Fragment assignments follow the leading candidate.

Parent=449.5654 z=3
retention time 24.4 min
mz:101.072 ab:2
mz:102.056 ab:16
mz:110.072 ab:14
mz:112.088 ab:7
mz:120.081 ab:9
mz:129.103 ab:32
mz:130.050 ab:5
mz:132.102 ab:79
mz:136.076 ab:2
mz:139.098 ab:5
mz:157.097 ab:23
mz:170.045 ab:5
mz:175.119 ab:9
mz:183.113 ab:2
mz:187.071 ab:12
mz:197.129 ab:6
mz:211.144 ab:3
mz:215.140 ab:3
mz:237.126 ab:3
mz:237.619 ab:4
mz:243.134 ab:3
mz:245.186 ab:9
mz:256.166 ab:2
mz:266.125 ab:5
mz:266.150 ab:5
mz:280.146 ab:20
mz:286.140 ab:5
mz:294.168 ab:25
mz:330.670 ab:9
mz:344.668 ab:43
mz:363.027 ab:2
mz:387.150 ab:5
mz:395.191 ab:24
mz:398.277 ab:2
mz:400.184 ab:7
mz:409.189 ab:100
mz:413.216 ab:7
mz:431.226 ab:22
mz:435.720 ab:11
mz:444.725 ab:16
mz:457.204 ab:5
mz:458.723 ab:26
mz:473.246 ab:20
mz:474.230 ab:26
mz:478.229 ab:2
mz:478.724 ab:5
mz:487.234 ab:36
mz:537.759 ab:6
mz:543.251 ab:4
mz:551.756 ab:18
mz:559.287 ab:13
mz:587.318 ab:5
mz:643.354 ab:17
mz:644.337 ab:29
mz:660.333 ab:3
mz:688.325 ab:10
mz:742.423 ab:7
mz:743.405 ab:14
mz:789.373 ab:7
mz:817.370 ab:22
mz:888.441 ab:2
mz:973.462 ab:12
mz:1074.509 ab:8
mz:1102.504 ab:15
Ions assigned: 132.102 -> y1 +L, 245.186 -> y2 +L, 294.168 -> b2 +RH, 431.226 -> b3 +H, 559.287 -> b4 +Q, 280.146 -> b4(2+), 688.325 -> b5 +E, 344.668 -> b5(2+), 817.370 -> b6 +E, 409.189 -> b6(2+), 458.723 -> b7(2+) +V, 973.462 -> b8 +G, 487.234 -> b8(2+), 1102.504 -> b9 +E, 551.756 -> b9(2+), 413.216 -> b3-18, 400.184 -> b6-18(2+), 478.229 -> b8-18(2+), 478.724 -> b8-17(2+), 660.333 -> a5, 789.373 -> a6, 1074.509 -> a9, 129.103 -> internal VG-28, 157.097 -> internal VG, 187.071 -> internal GE, 215.140 -> internal EL-28, 243.134 -> internal EL, 266.125 -> internal HQ, 286.140 -> internal EVG, 387.150 -> internal QEE, 101.072 -> imm Q, 102.056 -> imm E, 110.072 -> imm H, 112.088 -> imm R-17
Best hit: RHHQEEVGELL, probability 99%
Mods: none; Molecular formula: C57H91N19O19; Precursor mass error: +0.4 ppm; Matched intensity: 70%; Cleavages seen: 9 of 10; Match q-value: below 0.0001; Protein's organism: Homo sapiens; Observed mass: 1345.674 Da; Order not shown by the fragments: R1-H2

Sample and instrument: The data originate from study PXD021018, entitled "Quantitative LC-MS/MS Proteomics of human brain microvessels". Source organism: Homo sapiens. Sample details: material: brain microvessels; extract: tryptic peptides (FASP). Digestion: trypsin. Tandem mass spectra were obtained on Q Exactive HF by means of HCD fragmentation.